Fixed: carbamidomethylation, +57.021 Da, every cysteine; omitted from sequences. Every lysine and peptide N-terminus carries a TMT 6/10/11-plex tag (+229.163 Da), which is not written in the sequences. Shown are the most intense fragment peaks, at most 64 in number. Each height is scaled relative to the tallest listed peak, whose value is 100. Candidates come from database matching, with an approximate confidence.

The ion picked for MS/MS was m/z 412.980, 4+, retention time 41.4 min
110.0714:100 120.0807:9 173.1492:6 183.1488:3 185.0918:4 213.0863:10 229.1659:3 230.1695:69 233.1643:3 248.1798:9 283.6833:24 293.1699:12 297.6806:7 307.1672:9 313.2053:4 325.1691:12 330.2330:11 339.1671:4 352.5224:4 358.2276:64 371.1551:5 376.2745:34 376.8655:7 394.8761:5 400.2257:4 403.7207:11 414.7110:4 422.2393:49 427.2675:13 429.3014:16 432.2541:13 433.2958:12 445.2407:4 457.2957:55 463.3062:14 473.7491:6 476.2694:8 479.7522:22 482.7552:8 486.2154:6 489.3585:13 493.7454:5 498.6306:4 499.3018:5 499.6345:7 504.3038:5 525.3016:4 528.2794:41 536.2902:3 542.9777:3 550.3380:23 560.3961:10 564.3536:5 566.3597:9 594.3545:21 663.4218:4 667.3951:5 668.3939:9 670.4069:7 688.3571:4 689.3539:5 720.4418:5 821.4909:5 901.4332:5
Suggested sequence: QVHPDTGISSK + a sodium ion in place of a proton (+21.982 Da) (site open) (90%)
Neutral mass: 1647.891 Da
Fragment assignments: 110.0714 imm H, 230.1695 whole tag, 297.6806 b3^2, 330.2330 a1, 358.2276 b1, 376.2745 y1, 414.7110 b5^2, 429.3014 a2, 457.2957 b2, 463.3062 y2, 479.7522 y7^2, 493.7454 b7^2, 528.2794 y8^2, 550.3380 y3, 566.3597 a3, 594.3545 b3, 663.4218 y4, 720.4418 y5, 821.4909 y6

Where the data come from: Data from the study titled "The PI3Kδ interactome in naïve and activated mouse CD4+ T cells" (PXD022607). Sample from Mus musculus. Enzyme used for proteolysis: trypsin. Peptides were fragmented with HCD and the spectra were recorded on Q Exactive Plus.